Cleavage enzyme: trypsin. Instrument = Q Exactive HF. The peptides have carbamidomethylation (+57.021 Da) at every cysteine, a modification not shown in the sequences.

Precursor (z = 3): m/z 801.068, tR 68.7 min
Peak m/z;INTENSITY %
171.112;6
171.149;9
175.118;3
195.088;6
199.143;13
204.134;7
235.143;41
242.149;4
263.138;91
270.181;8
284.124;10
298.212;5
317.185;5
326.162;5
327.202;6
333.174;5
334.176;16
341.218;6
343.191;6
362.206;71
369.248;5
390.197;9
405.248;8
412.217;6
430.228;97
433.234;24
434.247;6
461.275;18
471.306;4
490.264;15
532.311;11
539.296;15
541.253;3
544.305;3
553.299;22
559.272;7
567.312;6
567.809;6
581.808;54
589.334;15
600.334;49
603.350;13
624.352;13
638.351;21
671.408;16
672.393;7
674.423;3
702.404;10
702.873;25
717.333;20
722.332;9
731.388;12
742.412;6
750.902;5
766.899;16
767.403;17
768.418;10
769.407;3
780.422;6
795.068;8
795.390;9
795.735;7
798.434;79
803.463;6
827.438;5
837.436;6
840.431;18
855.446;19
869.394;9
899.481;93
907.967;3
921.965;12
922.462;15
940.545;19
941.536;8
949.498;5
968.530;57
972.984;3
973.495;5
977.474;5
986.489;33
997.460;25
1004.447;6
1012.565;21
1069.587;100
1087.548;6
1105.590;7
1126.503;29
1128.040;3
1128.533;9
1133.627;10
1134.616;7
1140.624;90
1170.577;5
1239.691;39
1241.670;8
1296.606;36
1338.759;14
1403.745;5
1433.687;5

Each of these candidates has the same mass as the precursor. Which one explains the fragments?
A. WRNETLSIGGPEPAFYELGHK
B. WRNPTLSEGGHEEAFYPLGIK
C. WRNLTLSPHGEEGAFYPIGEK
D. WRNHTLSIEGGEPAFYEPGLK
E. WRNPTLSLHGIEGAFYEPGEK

E, i.e. WRNPTLSLHGIEGAFYEPGEK. b and y ions that find a matching peak: 3 for A, 5 for B, 11 for C, 3 for D and 26 for E.

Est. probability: 99%
Assigned peaks: y3 333.174, y4 430.228, y5 559.272, y6 722.332, y7 869.394, y9 997.460, y10 1126.503, y12 1296.606, y13 1433.687, y13(2+) 717.333, y18(2+) 972.984, b2 343.191, b6 768.418, b7 855.446, b8 968.530, b9 1105.590, b9(2+) 553.299, b10(2+) 581.808, b11(2+) 638.351, b12(2+) 702.873, b13(2+) 731.388, b14(2+) 766.899, b15(2+) 840.431, b16(2+) 921.965, b17(2+) 986.489, b20(2+) 1128.040, y4-18 412.217, y5-18 541.253, b2-17 326.162, b7-18 837.436, b17-18(2+) 977.474, parent-18(3+) 795.068, parent-17(3+) 795.390, int. EPG 284.124, b14(2+) iso1 767.403, b16(2+) iso1 922.462
Another precursor seems to contribute: YVVVAGITPTPLGEGK (2+, m/z 800.95): y2 204.134, b2 263.138, b3 362.206, y4 390.197, b4 461.275, b5 532.311, b6 589.334, y6 600.334, y8 798.434, b8 803.463, y9 899.481, y10 1012.565, y11 1069.587, y12 1140.624, y13 1239.691, y14 1338.759